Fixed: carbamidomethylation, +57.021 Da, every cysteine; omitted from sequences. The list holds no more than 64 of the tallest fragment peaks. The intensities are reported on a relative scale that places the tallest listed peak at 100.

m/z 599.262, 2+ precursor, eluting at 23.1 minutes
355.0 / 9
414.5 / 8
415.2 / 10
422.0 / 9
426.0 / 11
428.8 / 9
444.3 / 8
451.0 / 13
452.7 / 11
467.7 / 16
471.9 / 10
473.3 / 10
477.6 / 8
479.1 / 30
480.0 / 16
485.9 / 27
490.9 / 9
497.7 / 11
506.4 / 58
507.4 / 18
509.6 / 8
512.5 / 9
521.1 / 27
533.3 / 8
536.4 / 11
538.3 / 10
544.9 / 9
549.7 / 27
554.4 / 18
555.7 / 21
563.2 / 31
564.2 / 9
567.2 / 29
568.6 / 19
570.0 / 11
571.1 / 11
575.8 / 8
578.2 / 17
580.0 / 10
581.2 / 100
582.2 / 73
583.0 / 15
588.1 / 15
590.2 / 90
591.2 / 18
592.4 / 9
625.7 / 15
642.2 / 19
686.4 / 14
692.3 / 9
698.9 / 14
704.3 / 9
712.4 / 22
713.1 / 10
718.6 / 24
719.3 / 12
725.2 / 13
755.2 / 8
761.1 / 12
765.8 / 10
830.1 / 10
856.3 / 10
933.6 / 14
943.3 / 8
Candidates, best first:
1. VGVGCM(ox)VGSCR, high
Elemental formula: C45H80N16O16S3 | Monoisotopic mass: 1196.5100 Da | Matched intensity: 16% | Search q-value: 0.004 | Neutral mass: 1196.509 Da
Annotated peaks: y(3) (422.0); y(4) (479.1); y(5) (578.2); y(6) (725.2); b(5) (473.3); b(7) (719.3); parent-H2O++ (590.2)

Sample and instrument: Enzyme used for proteolysis: trypsin. For these spectra the fragmentation method was CID. Fragment tolerance: 0.5 m/z.